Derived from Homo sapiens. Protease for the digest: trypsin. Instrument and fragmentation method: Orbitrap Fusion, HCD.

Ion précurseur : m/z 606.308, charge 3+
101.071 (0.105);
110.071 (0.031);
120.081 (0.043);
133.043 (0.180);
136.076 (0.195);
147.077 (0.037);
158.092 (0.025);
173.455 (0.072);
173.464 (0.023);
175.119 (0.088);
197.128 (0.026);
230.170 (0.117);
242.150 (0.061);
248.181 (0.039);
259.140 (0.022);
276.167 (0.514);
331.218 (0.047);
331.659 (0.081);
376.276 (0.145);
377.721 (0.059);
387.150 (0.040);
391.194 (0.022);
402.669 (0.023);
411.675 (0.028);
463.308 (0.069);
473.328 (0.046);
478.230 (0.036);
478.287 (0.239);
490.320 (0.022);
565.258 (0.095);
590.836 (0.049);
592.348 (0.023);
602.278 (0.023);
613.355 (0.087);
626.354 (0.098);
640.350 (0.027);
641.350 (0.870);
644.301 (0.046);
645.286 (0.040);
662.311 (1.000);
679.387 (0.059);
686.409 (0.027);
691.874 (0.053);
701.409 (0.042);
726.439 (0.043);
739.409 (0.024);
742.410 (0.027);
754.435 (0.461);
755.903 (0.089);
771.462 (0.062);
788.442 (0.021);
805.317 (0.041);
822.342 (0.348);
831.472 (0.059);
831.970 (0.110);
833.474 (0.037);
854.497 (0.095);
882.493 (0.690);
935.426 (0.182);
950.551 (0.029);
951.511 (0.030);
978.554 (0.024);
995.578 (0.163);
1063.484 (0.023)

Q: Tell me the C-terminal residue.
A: R (arginine).

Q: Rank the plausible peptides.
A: [TMT6plex]-TFYLQLC[Carbamidomethyl]PSSDTR
Confidence: 0.99
Competing matches: none close

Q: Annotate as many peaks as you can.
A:
mz,ion
101.07,Imm-Q
120.08,Imm-F
133.04,Imm-C(cam)
136.08,Imm-Y
158.09,y1-NH3
175.12,y1
230.17,whole tag
242.15,internal LQ
259.14,y2-NH3
276.17,y2
331.22,b1
331.66,y6²⁺
387.15,internal PSSD
391.19,y3
402.67,y7-H2O²⁺
411.68,y7²⁺
478.23,y4
478.29,b2
565.26,y5
613.36,a3
641.35,b3
644.30,y6-H2O
645.29,y6-NH3
662.31,y6
726.44,a4
754.44,b4
805.32,y7-NH3
822.34,y7
854.50,a5
882.49,b5
935.43,y8
978.55,b6-NH3
995.58,b6
1063.48,y9

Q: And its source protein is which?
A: Golgi-associated RAB2 interactor protein 3 (GARIN3, Q8TC56), residues 149 to 161.

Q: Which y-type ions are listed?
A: y1, y2, y3, y4, y5, y6, y7, y8 and y9.